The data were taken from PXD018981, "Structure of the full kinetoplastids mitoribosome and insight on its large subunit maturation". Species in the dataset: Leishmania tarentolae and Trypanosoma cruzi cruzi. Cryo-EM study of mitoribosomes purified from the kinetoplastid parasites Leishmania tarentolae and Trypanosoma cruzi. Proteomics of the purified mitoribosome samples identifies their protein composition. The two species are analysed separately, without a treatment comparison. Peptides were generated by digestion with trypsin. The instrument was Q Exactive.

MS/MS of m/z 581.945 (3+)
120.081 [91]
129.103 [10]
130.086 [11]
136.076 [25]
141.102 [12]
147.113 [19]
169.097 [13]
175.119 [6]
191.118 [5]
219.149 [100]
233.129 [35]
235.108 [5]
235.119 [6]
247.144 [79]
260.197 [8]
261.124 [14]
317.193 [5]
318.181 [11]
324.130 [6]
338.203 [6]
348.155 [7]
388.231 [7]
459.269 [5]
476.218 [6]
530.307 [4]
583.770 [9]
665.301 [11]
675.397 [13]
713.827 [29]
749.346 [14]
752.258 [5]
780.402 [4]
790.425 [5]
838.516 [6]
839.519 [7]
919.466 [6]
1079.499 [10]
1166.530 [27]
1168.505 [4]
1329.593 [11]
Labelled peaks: 120.081 -> immonium F | 129.103 -> y1-H2O | 130.086 -> y1-NH3 | 136.076 -> immonium Y | 141.102 -> AP-CO internal | 147.113 -> y1 | 169.097 -> AP internal | 219.149 -> a2 | 233.129 -> PY-CO internal | 247.144 -> b2 | 260.197 -> y2 | 261.124 -> PY internal | 318.181 -> b3 | 338.203 -> y6^2+ | 348.155 -> PYS internal | 476.218 -> y12^3+ | 583.770 -> y10^2+ | 665.301 -> y11^2+ | 675.397 -> y6 | 713.827 -> y12^2+ | 749.346 -> y13^2+ | 752.258 -> PYSC(cam)ED internal | 790.425 -> y7 | 919.466 -> y8 | 1079.499 -> y9 | 1166.530 -> y10 | 1329.593 -> y11
Best match: VFAPYSC(cam)EDARGMIK
Certainty: very high, 99%
Close rivals: n/a
Modified residues: carbamidomethylation on C7
Elemental formula: C76H118N20O23S2
Calculated monoisotopic mass: 1742.8120 Da
Matched intensity: 89%
Backbone bonds with an ion: 10 of 14
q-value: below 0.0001
Protein match: Pyruvate dehydrogenase E1 component subunit beta (LtaPh_2518000, A0A640KP99)
Species: Leishmania tarentolae
Observed mass: 1742.813 Da
Probable second peptide in the scan: DFVHGGSIAYPHMQGSGGAHDSYAAAAAR/5 at m/z 581.07, with 175.119 -> y1 | 317.193 -> y3 | 388.231 -> y4 | 459.269 -> y5 | 530.307 -> y6 | 780.402 -> y8